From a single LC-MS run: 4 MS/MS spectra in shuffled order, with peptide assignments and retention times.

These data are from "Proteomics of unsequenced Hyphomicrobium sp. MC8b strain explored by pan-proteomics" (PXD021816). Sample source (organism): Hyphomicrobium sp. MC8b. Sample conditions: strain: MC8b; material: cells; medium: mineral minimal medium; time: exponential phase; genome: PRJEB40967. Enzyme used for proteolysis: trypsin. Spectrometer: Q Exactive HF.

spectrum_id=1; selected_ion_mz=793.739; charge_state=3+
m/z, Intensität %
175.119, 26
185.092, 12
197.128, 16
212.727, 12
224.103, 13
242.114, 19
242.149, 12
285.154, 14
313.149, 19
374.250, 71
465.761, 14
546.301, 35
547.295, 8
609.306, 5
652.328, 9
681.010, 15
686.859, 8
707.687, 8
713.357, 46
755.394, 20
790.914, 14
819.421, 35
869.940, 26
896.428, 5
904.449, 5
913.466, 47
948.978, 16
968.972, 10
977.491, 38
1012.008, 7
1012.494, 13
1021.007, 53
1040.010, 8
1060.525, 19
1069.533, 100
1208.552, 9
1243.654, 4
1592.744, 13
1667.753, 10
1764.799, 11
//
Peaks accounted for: y1 175.119; y3 374.250; y5 546.301; y8²⁺ 465.761; y12²⁺ 686.859; y13²⁺ 755.394; y14²⁺ 790.914; y15²⁺ 819.421; y16²⁺ 869.940; y17²⁺ 913.466; y18²⁺ 948.978; y19²⁺ 977.491; y20²⁺ 1021.007; y21²⁺ 1069.533; y21³⁺ 713.357; b3 242.149; y17-H2O²⁺ 904.449; y19-NH3²⁺ 968.972; y20-H2O²⁺ 1012.008; y20-NH3²⁺ 1012.494; y21-H2O²⁺ 1060.525; PS internal 185.092; VP internal 197.128; PSG-H2O internal 224.103; PSG internal 242.114; PSGA internal 313.149
Proposed sequence: AAVPSGASTGAHEAIELRDGDKAR
Estimated confidence: 99%
Elution time: 28.2 minutes

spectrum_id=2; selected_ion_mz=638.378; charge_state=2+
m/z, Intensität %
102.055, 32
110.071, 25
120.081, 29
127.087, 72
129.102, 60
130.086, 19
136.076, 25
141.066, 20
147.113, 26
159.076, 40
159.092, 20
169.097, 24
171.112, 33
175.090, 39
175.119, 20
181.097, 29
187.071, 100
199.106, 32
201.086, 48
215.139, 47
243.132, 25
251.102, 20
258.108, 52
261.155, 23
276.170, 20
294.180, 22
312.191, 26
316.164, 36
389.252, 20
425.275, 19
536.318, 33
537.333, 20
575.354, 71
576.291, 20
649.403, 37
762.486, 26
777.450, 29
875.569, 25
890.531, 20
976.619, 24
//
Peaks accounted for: y1 147.113; y3 261.155; y4 389.252; y5 536.318; y6 649.403; y7 762.486; y8 875.569; y9 976.619; y1-H2O 129.102; y1-NH3 130.086; a2 175.090; PTL-H2O internal 294.180; PTL internal 312.191; PTLL internal 425.275; imm(F) 120.081
Proposed sequence: AMPTLLIFKGGK
Estimated confidence: 99%
Probably co-isolated: GEAELTTPAFLK, charge 2, m/z 638.84; its peaks: b2 187.071; b3 258.108; y5 575.354; y7 777.450; y8 890.531
Elution time: 63.2 minutes

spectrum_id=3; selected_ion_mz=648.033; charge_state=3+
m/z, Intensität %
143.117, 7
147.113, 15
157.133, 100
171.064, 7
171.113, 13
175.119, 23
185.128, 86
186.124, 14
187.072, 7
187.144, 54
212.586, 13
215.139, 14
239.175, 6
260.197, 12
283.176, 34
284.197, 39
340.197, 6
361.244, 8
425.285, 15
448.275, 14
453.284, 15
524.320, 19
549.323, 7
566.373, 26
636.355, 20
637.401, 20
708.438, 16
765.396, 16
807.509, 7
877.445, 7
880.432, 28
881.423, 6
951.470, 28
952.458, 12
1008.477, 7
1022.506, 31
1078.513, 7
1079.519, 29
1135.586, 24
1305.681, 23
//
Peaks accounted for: y1 147.113; y2 260.197; y3 361.244; y4 448.275; y5 549.323; y6 636.355; y7 765.396; y8 880.432; y9 951.470; y10 1022.506; y11 1135.586; y13 1305.681; b2 185.128; b3 284.197; b7 637.401; b9 807.509; a2 157.133; VA-CO internal 143.117; VA internal 171.113; GK internal 186.124; AD internal 187.072; TI-CO internal 187.144; TI internal 215.139; PGK internal 283.176; PGKG internal 340.197; PGKGI internal 453.284
Proposed sequence: ALVAPGKGILAADESTSTIK
Estimated confidence: 99%
Elution time: 51.4 minutes

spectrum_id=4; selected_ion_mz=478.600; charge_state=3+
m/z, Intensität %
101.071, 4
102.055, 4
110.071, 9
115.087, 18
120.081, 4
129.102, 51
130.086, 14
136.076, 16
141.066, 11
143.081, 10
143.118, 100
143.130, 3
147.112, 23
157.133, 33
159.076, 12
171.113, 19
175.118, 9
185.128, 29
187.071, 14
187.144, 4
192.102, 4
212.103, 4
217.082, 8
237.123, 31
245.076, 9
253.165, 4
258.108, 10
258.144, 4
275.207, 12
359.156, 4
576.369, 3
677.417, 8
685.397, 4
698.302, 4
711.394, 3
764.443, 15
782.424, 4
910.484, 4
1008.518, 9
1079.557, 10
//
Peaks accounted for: y1 147.112; y2 275.207; y5 576.369; y6 677.417; y7 764.443; y9 1008.518; y10 1079.557; b2 171.113; y1-H2O 129.102; y1-NH3 130.086; a2 143.118; AAD internal 258.108; imm(E) 102.055
Proposed sequence: GILAADESTSTIKK
Estimated confidence: 99%
Elution time: 29.4 minutes